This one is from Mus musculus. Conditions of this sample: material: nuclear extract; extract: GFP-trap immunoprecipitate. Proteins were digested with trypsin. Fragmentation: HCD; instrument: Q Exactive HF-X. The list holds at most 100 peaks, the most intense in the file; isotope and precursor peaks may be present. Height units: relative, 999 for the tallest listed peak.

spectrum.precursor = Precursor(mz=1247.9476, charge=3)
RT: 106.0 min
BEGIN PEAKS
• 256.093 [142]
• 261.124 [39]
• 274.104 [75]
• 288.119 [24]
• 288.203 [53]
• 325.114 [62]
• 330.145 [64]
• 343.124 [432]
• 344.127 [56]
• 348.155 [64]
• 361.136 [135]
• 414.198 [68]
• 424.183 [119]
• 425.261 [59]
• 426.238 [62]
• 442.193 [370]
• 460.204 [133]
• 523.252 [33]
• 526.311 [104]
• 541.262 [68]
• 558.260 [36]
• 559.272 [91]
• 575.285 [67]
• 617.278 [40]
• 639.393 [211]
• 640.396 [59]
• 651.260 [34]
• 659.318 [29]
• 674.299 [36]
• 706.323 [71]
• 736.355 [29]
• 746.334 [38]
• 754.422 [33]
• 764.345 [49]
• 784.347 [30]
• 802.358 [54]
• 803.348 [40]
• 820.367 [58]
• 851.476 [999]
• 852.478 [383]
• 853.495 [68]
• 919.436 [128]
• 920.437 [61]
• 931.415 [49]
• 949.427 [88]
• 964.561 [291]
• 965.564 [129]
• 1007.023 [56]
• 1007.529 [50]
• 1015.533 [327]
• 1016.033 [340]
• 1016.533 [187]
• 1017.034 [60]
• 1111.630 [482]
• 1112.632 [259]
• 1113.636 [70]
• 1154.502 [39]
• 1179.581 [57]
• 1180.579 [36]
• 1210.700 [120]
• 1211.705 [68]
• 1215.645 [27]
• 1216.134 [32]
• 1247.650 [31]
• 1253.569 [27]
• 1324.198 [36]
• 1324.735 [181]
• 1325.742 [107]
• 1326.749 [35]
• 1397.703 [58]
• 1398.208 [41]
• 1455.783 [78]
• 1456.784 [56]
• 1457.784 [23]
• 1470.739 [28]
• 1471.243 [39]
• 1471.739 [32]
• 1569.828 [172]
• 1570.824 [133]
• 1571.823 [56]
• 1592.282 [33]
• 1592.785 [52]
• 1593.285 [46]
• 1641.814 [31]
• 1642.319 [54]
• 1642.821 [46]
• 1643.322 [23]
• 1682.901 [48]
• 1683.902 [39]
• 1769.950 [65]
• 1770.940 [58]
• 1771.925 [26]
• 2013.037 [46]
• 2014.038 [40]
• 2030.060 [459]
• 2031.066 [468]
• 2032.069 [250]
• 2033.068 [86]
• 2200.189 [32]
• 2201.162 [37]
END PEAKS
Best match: DSASVVDQFFTDTEGIPYSINMNVFLPDITHLR
Match probability: 99%
Other candidates: none
Mods: none
Elemental formula: C168H253N41O54S
Monoisotopic mass: 3740.8032 Da
Backbone bonds with an ion: 24 of 32
Organism: Mus musculus
Precursor neutral mass: 3740.821 Da
Stretches of unproven order: D1-A3, F10-D12, T13-E14, G15-I16, P17-Y18, L32-R33
Peak identities: 288.203 is y2+ | 425.261 is y3+ | 526.311 is y4+ | 639.393 is y5+ | 754.422 is y6+ | 851.476 is y7+ | 426.238 is y7++ | 964.561 is y8+ | 1111.630 is y9+ | 1210.700 is y10+ | 1324.735 is y11+ | 1455.783 is y12+ | 1569.828 is y13+ | 1682.901 is y14+ | 1769.950 is y15+ | 2030.060 is y17+ | 1015.533 is y17++ | 2200.189 is y19+ | 1215.645 is y21++ | 1470.739 is y25++ | 1592.282 is y27++ | 1641.814 is y28++ | 274.104 is b3+ | 361.136 is b4+ | 460.204 is b5+ | 559.272 is b6+ | 674.299 is b7+ | 802.358 is b8+ | 949.427 is b9+ | 2013.037 is y17-NH3+ | 1007.023 is y17-NH3++ | 256.093 is b3-H2O+ | 343.124 is b4-H2O+ | 442.193 is b5-H2O+ | 541.262 is b6-H2O+ | 784.347 is b8-H2O+ | 931.415 is b9-H2O+ | 261.124 is internal PY | 288.119 is internal TEG | 330.145 is internal PYS-H2O | 348.155 is internal PYS | 575.285 is internal PYSIN | 706.323 is internal PYSINM | 344.127 is b4-H2O+ M+1 | 640.396 is y5+ M+1 | 852.478 is y7+ M+1 | 965.564 is y8+ M+1 | 1007.529 is y17-NH3++ M+1 | 1016.033 is y17++ M+1 | 1016.533 is y17++ M+2 | 1017.034 is y17++ M+3 | 1112.632 is y9+ M+1 | 1113.636 is y9+ M+2 | 1211.705 is y10+ M+1 | 1325.742 is y11+ M+1 | 1326.749 is y11+ M+2 | 1456.784 is y12+ M+1 | 1457.784 is y12+ M+2 | 1471.243 is y25++ M+1 | 1471.739 is y25++ M+2 | 1570.824 is y13+ M+1 | 1571.823 is y13+ M+2 | 1592.785 is y27++ M+1 | 1593.285 is y27++ M+2 | 1642.319 is y28++ M+1 | 1642.821 is y28++ M+2 | 1643.322 is y28++ M+3 | 1683.902 is y14+ M+1 | 1770.940 is y15+ M+1 | 2014.038 is y17-NH3+ M+1 | 2031.066 is y17+ M+1 | 2032.069 is y17+ M+2 | 2033.068 is y17+ M+3